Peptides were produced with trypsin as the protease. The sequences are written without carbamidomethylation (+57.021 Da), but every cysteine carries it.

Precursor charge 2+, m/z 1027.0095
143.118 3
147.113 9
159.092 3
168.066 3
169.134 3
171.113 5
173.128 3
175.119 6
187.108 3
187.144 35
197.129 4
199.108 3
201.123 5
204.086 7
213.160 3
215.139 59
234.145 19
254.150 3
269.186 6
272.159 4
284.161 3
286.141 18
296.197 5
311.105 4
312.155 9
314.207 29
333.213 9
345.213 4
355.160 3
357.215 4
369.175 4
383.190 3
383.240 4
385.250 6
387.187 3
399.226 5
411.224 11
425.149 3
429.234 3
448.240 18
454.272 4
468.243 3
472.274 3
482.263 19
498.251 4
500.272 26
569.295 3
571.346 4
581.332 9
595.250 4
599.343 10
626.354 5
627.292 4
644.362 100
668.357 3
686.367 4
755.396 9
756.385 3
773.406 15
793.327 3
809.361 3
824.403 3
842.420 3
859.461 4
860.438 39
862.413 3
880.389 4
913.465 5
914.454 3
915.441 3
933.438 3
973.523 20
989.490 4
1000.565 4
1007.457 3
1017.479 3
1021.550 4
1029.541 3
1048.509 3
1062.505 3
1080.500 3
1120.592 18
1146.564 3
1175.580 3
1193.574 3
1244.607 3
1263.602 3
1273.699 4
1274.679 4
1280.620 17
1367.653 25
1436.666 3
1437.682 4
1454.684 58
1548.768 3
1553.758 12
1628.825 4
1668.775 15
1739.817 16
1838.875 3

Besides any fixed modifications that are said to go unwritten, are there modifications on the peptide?
No modifications to list.

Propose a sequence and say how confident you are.
- TLVADVSSCFLSEPVDVSK | 0.99

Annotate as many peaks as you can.
644.362 (y6), 215.139 (b2), 1454.684 (y13), 860.438 (y8), 187.144 (a2), 314.207 (b3), 500.272 (b5), 1367.653 (y12), 973.523 (y9), 482.263 (b5-H2O), 234.145 (y2), 286.141 (int. VAD), 448.240 (y4), 1120.592 (y10), 1280.620 (b12), 1739.817 (y16), 1668.775 (y15), 773.406 (b8), 1553.758 (y14), 411.224 (int. PVDV), 599.343 (b6), 333.213 (y3), 581.332 (b6-H2O), 147.113 (y1), 755.396 (b8-H2O), 312.155 (int. PVD), 385.250 (b4), 296.197 (b3-H2O), 171.113 (int. VA), 399.226 (int. LVAD), 626.354 (y6-H2O), 201.123 (int. LS), 571.346 (a6), 197.129 (b2-H2O), 686.367 (b7), 1436.666 (y13-H2O), 1175.580 (b11-H2O), 1062.505 (b10-H2O), 1838.875 (y17), 668.357 (b7-H2O), 187.108 (int. VS), 842.420 (y8-H2O), 213.160 (int. LV), 472.274 (a5), 756.385 (y7-NH3), 173.128 (int. LS-CO), 1263.602 (y11-NH3), 933.438 (b9), 1080.500 (b10), 143.118 (int. VA-CO), 1193.574 (b11)

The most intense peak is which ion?
m/z 644.362 is identified as y6, representing the last 6 residues (PVDVSK), charge 1+.

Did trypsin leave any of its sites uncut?
No missed sites.